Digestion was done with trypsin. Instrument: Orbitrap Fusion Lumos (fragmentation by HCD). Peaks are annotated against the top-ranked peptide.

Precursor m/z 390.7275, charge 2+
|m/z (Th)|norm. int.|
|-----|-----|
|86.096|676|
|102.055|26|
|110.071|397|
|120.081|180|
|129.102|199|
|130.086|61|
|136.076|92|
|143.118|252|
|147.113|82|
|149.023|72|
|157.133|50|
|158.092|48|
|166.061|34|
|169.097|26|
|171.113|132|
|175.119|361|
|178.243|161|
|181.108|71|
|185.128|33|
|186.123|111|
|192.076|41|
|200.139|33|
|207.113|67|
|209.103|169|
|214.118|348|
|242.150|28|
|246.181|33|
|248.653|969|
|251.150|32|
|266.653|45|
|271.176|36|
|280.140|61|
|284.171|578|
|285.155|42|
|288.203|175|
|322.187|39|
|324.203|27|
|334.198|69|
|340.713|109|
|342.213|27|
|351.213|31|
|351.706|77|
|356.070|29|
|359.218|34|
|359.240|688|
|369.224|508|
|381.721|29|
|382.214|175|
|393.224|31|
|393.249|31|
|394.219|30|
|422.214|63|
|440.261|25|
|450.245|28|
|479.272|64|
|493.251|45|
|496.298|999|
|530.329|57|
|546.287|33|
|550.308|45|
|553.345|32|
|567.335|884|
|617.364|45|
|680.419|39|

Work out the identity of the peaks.
175.119 y1 +R, 288.203 y2 +I, 359.240 y3 +A, 496.298 y4 +H, 248.653 y4²⁺, 567.335 y5 +A, 284.171 y5²⁺, 680.419 y6 +L, 340.713 y6²⁺, 214.118 b2 +[Carbamyl]-GL, 285.155 b3 +A, 422.214 b4 +H, 493.251 b5 +A, 158.092 y1-NH3, 271.176 y2-NH3, 342.213 y3-NH3, 479.272 y4-NH3, 550.308 y5-NH3, 186.123 a2, 394.219 a4, 381.721 prec-H2O²⁺, 382.214 prec-NH3²⁺, 157.133 internal LA-CO, 181.108 internal AH-CO, 185.128 internal LA, 209.103 internal AH, 280.140 internal AHA, 322.187 internal LAH, 393.224 internal LAHA, 86.096 imm(L/I), 110.071 imm(H)

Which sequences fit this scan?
{"[Carbamyl]-GLAHAIR": "fairly confident"}

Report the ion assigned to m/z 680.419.
The ion at m/z 680.419 is y6, corresponding to the last 6 residues (LAHAIR), charge 1+.

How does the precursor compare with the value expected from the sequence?
Computed m/z 390.7274, giving +0.3 ppm error.

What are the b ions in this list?
b2, b3, b4 and b5.

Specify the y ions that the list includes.
y1, y2, y3, y4, y5 and y6.